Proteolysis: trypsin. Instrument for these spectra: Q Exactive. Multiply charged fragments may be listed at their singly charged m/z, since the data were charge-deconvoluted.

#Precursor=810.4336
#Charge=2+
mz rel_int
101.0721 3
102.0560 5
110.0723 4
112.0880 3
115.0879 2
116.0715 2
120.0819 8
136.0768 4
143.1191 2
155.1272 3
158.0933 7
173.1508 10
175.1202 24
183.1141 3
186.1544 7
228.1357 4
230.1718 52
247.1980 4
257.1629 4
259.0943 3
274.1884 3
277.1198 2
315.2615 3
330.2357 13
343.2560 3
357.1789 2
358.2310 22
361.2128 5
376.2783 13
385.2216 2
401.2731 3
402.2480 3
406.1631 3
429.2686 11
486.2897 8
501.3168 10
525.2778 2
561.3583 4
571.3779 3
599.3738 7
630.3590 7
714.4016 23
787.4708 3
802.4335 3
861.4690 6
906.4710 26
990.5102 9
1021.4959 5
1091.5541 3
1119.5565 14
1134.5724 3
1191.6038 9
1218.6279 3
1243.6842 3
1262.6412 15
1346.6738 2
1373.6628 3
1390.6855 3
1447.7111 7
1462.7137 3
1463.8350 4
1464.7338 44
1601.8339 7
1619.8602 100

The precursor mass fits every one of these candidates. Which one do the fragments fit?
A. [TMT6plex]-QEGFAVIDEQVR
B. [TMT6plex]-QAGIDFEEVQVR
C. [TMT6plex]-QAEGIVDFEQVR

Option: B; peptide: [TMT6plex]-QAGIDFEEVQVR.

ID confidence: 99%
Explained peaks: 1619.8602 -> prec; 230.1718 -> whole tag; 906.4710 -> y7; 175.1202 -> y1; 714.4016 -> b5; 358.2310 -> b1; 1262.6412 -> y11; 1119.5565 -> b8; 330.2357 -> a1; 429.2686 -> b2; 501.3168 -> y4; 1191.6038 -> y10; 990.5102 -> b7; 120.0819 -> imm(F); 486.2897 -> b3; 630.3590 -> y5; 158.0933 -> y1-NH3; 599.3738 -> b4; 861.4690 -> b6; 1021.4959 -> y8; 102.0560 -> imm(E); 228.1357 -> int(VQ); 257.1629 -> y2-NH3; 112.0880 -> imm(R-NH3); 101.0721 -> imm(Q); 401.2731 -> a2; 274.1884 -> y2; 259.0943 -> int(EE); 402.2480 -> y3; 571.3779 -> a4; 406.1631 -> int(FEE); 1091.5541 -> a8; 1218.6279 -> b9; 277.1198 -> int(FE); 1346.6738 -> b10; 357.1789 -> int(EVQ); 385.2216 -> y3-NH3